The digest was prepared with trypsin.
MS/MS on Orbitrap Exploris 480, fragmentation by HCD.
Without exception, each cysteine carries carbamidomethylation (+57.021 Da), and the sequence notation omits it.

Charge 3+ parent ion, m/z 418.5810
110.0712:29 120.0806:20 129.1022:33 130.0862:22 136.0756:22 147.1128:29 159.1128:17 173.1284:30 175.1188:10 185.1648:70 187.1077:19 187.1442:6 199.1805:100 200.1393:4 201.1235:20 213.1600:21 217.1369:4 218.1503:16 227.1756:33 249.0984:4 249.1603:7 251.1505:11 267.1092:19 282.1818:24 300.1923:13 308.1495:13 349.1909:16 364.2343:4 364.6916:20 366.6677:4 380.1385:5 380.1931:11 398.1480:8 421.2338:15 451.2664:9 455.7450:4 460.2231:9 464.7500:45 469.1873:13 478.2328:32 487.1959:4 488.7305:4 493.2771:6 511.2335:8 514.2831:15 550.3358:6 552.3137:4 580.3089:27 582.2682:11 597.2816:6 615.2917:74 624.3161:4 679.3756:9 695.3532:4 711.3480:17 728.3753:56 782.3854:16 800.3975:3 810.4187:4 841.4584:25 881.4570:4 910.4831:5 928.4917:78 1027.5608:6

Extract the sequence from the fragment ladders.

The 3+ precursor at m/z 418.5810 corresponds to a neutral mass of 1252.721 Da.

Stepping through the y ions from the C-terminus, beginning from water plus a proton (19.018):
y1 147.1128: +128.0950 = K
y2 218.1503: +71.0375 = A
y3 349.1909: +131.0406 = M
y4 478.2328: +129.0419 = E
y5 615.2917: +137.0589 = H
y6 728.3753: +113.0836 = L/I
y7 841.4584: +113.0831 = L/I
y8 928.4917: +87.0333 = S
y9 1027.5608: +99.0691 = V
From: last y ion; to: whole peptide (MH+); difference: 226.17 = possibly L/I + L/I

That gives <gap 226.17>VSLLHEMAK; these steps do not settle the rest. L = Leu or Ile.

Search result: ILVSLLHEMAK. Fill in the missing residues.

- IL: calculated 226.168, observed 226.17
The whole peptide comes to 1252.721 Da, against 1252.721 measured.

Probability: 0.99
Interpreted peaks: 147.1128 y1, 218.1503 y2, 349.1909 y3, 478.2328 y4, 615.2917 y5, 308.1495 y5^2, 728.3753 y6, 364.6916 y6^2, 841.4584 y7, 421.2338 y7^2, 928.4917 y8, 464.7500 y8^2, 1027.5608 y9, 514.2831 y9^2, 227.1756 b2, 129.1022 y1-18, 130.0862 y1-17, 200.1393 y2-18, 201.1235 y2-17, 460.2231 y4-18, 597.2816 y5-18, 711.3480 y6-17, 910.4831 y8-18, 455.7450 y8-18^2, 199.1805 a2, 159.1128 int(VS-28), 185.1648 int(LV-28), 187.1077 int(VS), 213.1600 int(LV), 249.0984 int(HE-18), 251.1505 int(LH), 267.1092 int(HE), 282.1818 int(LVS-18), 300.1923 int(LVS), 364.2343 int(LLH), 380.1385 int(HEM-18), 380.1931 int(LHE), 398.1480 int(HEM), 451.2664 int(SLLH), 469.1873 int(HEMA), 493.2771 int(LLHE), 511.2335 int(LHEM), 110.0712 imm H